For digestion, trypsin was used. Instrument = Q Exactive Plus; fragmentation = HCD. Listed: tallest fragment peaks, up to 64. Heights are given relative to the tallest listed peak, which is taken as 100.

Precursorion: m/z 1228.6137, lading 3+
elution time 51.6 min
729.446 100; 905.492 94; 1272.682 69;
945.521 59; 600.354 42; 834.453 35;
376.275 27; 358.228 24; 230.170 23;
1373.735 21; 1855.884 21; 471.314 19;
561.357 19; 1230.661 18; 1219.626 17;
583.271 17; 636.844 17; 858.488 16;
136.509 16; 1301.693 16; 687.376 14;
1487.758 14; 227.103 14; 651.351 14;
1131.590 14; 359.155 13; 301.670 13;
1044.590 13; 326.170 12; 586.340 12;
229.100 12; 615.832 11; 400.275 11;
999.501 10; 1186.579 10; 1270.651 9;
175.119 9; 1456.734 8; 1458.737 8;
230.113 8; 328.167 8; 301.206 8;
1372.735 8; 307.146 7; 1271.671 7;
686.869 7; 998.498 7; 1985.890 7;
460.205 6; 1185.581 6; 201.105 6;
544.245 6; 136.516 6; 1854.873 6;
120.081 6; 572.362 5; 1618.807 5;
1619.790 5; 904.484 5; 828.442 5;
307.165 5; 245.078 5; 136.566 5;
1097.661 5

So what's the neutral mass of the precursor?
The calculation (m/z − 1.00728) × 3 returns 3682.819 Da.

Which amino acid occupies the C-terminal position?
Lysine, symbol K.

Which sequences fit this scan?
(+229.16)-AVADTFAPEVAADM(+15.99)GGGFTQETPMVSEPAGQK(+229.16)
Confidence in the match: probable, 90%
Not ruled out: n/a

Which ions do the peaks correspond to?
376.275: y1 | 561.357: y3 | 729.446: y5 | 858.488: y6 | 945.521: y7 | 1044.590: y8 | 1272.682: y10 | 636.844: y10^2+ | 1373.735: y11 | 301.206: b1 | 400.275: b2 | 471.314: b3 | 586.340: b4 | 834.453: b6 | 905.492: b7 | 1131.590: b9 | 1230.661: b10 | 1301.693: b11 | 1372.735: b12 | 1487.758: b13 | 201.105: internal-PM-CO | 227.103: internal-PE | 229.100: internal-PM | 230.113: internal-TQ | 326.170: internal-PEV | 328.167: internal-PMV | 359.155: internal-TQE | 460.205: internal-TQET | 544.245: internal-PMVSE | 583.271: internal-PEVAAD | 120.081: imm(F) | 230.170: cleaved tag

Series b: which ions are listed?
b1, b2, b3, b4, b6, b7, b9, b10, b11, b12 and b13.